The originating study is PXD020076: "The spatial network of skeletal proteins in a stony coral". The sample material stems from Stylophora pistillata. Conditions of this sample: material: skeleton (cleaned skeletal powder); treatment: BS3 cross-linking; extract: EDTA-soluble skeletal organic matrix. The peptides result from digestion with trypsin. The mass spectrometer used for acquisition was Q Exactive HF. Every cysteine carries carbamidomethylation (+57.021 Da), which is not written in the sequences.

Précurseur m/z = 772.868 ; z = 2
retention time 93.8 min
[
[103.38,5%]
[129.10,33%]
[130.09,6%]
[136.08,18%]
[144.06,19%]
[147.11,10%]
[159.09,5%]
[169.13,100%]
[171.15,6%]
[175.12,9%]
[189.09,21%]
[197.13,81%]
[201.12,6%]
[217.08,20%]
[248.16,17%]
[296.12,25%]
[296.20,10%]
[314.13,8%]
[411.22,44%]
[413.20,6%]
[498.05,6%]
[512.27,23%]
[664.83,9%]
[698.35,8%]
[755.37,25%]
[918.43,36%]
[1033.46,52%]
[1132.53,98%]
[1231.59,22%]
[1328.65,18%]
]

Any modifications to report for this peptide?
No, none to report.

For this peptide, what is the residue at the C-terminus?
K, that is, lysine.

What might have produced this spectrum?
DTPVVDYGWTYTK 0.99

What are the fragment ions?
  147.11 y1
  248.16 y2
  411.22 y3
  698.35 y5
  755.37 y6
  918.43 y7
  1132.53 y9
  1231.59 y10
  1328.65 y11
  664.83 y11++
  217.08 b2
  314.13 b3
  413.20 b4
  512.27 b5
  1033.46 b9
  129.10 y1-H2O
  130.09 y1-NH3
  296.12 b3-H2O
  189.09 a2
  169.13 internal PV-CO
  197.13 internal PV
  296.20 internal PVV
  136.08 Y immonium
  159.09 W immonium

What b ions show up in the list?
b2, b3, b4, b5 and b9.